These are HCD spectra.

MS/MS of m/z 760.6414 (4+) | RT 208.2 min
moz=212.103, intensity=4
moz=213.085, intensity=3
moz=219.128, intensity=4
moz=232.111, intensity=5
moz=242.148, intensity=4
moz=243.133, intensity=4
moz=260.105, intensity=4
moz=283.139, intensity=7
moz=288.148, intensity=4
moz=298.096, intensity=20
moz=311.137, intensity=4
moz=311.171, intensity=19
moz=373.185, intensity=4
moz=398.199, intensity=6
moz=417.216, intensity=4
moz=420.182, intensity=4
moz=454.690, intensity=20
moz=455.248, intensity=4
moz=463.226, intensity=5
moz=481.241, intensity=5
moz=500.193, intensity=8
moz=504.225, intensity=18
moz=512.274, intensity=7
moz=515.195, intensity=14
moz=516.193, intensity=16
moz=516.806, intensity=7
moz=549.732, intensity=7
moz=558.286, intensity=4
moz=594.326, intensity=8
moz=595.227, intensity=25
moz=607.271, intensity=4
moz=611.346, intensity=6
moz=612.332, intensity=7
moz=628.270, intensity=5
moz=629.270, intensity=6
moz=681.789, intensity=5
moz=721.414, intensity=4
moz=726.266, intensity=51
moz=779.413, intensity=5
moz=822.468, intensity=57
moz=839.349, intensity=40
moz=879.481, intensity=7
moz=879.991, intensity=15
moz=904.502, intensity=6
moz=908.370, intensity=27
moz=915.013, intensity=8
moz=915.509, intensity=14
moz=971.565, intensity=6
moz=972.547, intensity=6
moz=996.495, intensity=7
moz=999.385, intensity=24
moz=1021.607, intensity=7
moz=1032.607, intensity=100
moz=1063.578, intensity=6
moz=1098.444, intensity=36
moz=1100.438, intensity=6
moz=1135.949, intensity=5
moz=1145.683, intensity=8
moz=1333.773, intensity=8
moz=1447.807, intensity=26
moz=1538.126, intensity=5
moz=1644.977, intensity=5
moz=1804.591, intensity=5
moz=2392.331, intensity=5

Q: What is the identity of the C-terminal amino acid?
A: Lysine [K].

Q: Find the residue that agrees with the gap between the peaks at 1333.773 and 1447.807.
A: Gap 114.034: asparagine (N), residue mass 114.043.

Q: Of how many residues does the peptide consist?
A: A total of 27 residues.

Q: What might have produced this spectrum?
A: HC(cam)PEAMIC(cam)VIANPVNSTIPITAEVFKK (99%)

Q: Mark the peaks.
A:
ion	m/z
y9	1032.607
y7	822.468
b6	726.266
b7	839.349
b9	1098.444
y13	1447.807
b5	595.227
b8	999.385
b2	298.096
internal-NPV	311.171
internal-MIC(cam)V	504.225
y16++ iso1	879.991
y17++ iso1	915.509
y17++	915.013
b8++	500.193
y12	1333.773
y10	1145.683
y16++	879.481
b9++	549.732
internal-ANP	283.139
y9++	516.806
internal-PVNSTI	612.332
y18++	971.565
internal-PVNS	398.199
internal-C(cam)V-CO	232.111
y6	721.414
b7++	420.182
internal-C(cam)V	260.105
internal-NP	212.103

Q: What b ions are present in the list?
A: b2, b5, b6, b7, b8 and b9.

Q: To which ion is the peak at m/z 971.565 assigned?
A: For m/z 971.565, the assignment is y18++: the last 18 residues (IANPVNSTIPITAEVFKK), charge 2+.

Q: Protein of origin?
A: Malate dehydrogenase, mitochondrial (MDH2, P40926), residues 131 to 157.